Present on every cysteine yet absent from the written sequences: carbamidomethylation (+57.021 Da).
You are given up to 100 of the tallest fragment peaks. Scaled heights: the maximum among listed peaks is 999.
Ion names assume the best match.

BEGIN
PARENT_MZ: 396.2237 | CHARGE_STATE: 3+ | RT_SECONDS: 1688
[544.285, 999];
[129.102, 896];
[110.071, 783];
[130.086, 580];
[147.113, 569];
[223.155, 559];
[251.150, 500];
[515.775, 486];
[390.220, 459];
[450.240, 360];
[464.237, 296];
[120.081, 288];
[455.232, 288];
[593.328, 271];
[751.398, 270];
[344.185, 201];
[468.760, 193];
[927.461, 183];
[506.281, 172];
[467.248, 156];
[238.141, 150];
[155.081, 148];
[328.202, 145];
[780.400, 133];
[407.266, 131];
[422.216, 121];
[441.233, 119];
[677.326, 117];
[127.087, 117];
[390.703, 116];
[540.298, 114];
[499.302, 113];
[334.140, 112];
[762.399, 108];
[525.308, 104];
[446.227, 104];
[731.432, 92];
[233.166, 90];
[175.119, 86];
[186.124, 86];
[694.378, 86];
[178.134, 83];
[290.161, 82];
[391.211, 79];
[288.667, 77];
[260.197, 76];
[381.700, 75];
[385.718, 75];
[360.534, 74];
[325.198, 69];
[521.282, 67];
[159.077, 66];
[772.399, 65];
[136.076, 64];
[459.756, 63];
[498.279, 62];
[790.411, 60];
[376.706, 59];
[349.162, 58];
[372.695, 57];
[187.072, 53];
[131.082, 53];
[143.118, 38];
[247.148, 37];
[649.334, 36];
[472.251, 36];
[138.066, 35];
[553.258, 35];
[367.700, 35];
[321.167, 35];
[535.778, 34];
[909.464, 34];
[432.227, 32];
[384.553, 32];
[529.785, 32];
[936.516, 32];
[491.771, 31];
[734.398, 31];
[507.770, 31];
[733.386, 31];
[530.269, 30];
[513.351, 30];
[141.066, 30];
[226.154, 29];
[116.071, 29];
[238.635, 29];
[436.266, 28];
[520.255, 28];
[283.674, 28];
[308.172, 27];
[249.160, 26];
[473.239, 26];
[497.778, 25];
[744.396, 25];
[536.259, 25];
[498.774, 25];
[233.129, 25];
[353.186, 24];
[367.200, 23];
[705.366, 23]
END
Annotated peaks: 147.113 y1; 260.197 y2; 407.266 y3; 593.328 y5; 694.378 y6; 751.398 y7; 936.516 y9; 468.760 y9++; 525.308 y10++; 251.150 b2; 308.172 b3; 436.266 b4; 247.148 b5++; 780.400 b8; 390.703 b8++; 927.461 b9; 464.237 b9++; 129.102 y1-H2O; 130.086 y1-NH3; 733.386 y7-H2O; 367.200 y7-H2O++; 459.756 y9-H2O++; 290.161 b3-H2O; 238.141 b5-H2O++; 238.635 b5-NH3++; 288.667 b6-H2O++; 381.700 b8-H2O++; 909.464 b9-H2O; 455.232 b9-H2O++; 223.155 a2; 390.220 precursor-H2O+++; 131.082 GT-CO internal; 141.066 GT-H2O internal; 159.077 GT internal; 186.124 GK internal; 187.072 GE internal; 334.140 GEF internal; 110.071 immonium H; 120.081 immonium F
Candidate sequences:
1. HIGKGTGEFIK, very high, 99%
Modified residues: none
Theoretical neutral mass: 1185.6506 Da
Backbone bonds with an ion: 9 of 10
From protein: Chloride channel CLIC-like protein 1 (CLCC1, Q96S66)
Position in protein: 314-324
Taxon: Homo sapiens
Residues the ladder does not order: G7-E8

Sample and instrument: In terms of species, the sample is from Homo sapiens. The digestion used trypsin. These are HCD spectra.